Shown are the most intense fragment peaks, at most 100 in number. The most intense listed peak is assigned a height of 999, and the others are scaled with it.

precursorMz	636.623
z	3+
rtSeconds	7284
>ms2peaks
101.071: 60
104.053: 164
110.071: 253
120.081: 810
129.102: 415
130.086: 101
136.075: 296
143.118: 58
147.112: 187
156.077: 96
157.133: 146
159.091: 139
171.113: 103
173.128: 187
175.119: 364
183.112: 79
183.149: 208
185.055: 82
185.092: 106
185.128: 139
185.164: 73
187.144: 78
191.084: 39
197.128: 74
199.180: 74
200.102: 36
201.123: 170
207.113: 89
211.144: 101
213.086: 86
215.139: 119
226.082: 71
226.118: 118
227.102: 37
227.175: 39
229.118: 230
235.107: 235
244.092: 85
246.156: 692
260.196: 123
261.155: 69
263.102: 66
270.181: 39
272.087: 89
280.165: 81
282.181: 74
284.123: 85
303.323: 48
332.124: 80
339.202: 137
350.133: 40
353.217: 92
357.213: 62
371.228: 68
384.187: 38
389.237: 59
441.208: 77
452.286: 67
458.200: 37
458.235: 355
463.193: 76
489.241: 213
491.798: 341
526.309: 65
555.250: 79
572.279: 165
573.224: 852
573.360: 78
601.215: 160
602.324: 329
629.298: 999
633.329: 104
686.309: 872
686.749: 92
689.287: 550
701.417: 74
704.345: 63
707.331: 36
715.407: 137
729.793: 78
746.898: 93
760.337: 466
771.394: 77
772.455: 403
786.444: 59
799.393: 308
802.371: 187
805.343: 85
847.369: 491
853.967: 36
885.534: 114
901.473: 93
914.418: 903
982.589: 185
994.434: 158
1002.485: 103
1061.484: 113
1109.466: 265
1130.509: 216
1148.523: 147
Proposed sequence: RDGEDIIDFSMGNPDAR
Conf.: almost certain
Calculated mass: 1906.8479 Da | Backbone bonds with an ion: 12 of 16 | Residues the ladder does not order: R1-E4, P14-D15
Peak identities:
- imm. M, 104.053
- imm. F, 120.081
- b3-H2O++, 156.077
- y1+, 175.119
- internal PD-CO, 185.092
- internal II-CO, 199.180
- internal DI-CO, 201.123
- internal FS-CO, 207.113
- internal PD, 213.086
- internal II, 227.175
- internal DI, 229.118
- internal FS, 235.107
- y2+, 246.156
- internal DF, 263.102
- internal PDA, 284.123
- internal DFS-H2O, 332.124
- internal DFS, 350.133
- y4-NH3+, 441.208
- b4+, 458.200
- y4+, 458.235
- y5-NH3+, 555.250
- y5+, 572.279
- b5+, 573.224
- y6+, 629.298
- b6+, 686.309
- y7+, 760.337
- a7+, 771.394
- b7+, 799.393
- y8+, 847.369
- b8+, 914.418
- y9+, 994.434
- b9+, 1061.484
- y10+, 1109.466
- b10-H2O+, 1130.509
- b10+, 1148.523

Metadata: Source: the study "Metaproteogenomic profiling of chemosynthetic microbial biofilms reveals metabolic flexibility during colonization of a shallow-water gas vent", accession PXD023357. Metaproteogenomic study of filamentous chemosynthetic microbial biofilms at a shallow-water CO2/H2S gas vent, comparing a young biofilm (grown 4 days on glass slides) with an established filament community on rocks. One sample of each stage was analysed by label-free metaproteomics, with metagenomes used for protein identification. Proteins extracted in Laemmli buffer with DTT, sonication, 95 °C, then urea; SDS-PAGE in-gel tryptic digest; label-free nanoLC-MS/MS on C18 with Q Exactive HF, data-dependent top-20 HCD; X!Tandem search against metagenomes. Sample details: organism: microbial mat metagenome (Epsilon- and Gammaproteobacteria); material: filamentous microbial biofilm; setting: shallow-water marine gas vent, about 3 m depth; extract: total protein, Laemmli buffer and urea, in-gel trypsin digest; method: label-free nanoLC-MS/MS, C18, Q Exactive HF, data-dependent acquisition. Digested with trypsin.